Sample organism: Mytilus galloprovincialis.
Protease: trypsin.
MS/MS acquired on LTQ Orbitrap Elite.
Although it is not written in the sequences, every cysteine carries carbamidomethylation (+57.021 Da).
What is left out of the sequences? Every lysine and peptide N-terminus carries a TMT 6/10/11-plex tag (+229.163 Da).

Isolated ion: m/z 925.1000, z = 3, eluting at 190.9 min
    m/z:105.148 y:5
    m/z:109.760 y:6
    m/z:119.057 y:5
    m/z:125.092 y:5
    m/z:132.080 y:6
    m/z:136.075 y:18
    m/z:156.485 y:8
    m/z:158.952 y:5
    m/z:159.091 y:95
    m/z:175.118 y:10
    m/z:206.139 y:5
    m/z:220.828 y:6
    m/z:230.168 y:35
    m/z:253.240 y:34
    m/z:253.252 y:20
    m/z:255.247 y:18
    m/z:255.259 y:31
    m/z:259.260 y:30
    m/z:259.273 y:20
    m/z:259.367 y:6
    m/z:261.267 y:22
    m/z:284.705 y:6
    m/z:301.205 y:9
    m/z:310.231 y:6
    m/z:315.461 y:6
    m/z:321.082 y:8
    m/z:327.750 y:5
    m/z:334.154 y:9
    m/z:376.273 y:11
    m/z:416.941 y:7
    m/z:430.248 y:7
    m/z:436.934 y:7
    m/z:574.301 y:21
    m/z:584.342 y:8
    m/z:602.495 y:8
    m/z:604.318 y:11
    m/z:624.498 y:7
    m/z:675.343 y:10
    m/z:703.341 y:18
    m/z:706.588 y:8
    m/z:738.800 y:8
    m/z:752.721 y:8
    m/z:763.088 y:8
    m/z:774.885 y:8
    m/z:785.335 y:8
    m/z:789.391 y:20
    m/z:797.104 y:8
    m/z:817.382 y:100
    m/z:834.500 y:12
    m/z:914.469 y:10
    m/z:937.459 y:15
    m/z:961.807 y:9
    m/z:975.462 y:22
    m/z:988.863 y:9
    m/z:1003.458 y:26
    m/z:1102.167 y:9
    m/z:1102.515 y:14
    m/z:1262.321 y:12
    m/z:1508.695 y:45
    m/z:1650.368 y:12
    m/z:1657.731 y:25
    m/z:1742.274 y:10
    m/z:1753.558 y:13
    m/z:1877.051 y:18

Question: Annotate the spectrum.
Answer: 175.118 [y1], 604.318 [y5], 937.459 [y7], 1508.695 [y12], 301.205 [b1], 574.301 [b4], 703.341 [b5], 817.382 [b6], 1003.458 [b7], 1102.515 [b8], 675.343 [a5], 789.391 [a6], 975.462 [a7], 136.075 [imm(Y)], 159.091 [imm(W)], 230.168 [tag ion]

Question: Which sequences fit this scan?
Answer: AGTDENWVYPSQQMFWNAMLR
Est. probability: 0.99

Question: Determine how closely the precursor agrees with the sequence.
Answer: The calculated m/z equals 925.1070; accordingly, the error equals -7.6 ppm.

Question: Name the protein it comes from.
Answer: Holocytochrome c-type synthase (MGAL_10B008283, A0A8B6BJJ8), residues 93 to 113.

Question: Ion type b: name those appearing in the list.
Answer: b1, b4, b5, b6, b7 and b8.